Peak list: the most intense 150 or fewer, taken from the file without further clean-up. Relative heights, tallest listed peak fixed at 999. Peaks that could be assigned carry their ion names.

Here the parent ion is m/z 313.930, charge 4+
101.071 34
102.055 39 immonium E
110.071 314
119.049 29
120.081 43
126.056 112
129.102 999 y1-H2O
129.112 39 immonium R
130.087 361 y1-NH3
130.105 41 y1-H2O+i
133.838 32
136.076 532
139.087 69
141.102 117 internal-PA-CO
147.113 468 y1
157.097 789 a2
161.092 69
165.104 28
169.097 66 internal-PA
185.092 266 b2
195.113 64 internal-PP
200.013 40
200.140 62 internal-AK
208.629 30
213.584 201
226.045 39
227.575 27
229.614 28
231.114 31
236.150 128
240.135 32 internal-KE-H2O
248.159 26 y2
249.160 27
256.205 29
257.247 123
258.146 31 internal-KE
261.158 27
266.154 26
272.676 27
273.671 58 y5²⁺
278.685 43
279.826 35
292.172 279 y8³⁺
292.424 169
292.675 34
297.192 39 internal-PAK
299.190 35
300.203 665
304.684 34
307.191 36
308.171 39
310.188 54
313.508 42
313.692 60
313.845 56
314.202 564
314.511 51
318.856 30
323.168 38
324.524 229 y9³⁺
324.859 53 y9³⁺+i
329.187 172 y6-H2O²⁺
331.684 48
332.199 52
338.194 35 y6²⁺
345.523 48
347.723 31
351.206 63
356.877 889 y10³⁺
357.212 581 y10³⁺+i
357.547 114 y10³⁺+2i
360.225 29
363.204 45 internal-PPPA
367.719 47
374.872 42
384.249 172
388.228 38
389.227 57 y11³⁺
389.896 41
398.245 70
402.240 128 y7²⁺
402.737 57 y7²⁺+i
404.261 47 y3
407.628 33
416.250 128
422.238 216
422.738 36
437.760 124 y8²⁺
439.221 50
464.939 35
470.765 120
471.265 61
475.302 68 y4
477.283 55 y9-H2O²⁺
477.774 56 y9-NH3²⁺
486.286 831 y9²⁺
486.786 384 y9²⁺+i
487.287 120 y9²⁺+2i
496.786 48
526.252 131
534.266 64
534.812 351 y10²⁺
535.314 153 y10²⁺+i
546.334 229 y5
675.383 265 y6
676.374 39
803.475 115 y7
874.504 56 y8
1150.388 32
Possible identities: {"SPPPAKEAARTK": "99%"}
Modifications: none; Molecular formula: C54H93N17O17; Monoisotopic mass: 1251.6935 Da; Share of listed intensity explained: 61%; Cleavages seen: 11 of 11; Protein: NAD-dependent protein deacetylase sirtuin-2 (Sirt2, Q8VDQ8); Protein's organism: Mus musculus; Precursor neutral mass: 1251.691 Da; Order not fixed by the main ion series: none

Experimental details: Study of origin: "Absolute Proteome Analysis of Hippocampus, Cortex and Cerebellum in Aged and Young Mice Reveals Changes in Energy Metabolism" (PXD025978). Derived from Mus musculus. Sample conditions: strain: C57BL/10J; extract: SDS lysate, MED FASP LysC and trypsin digest. The proteins were cleaved with trypsin. The fragmentation method was HCD, and the measurements were made on Q Exactive HF.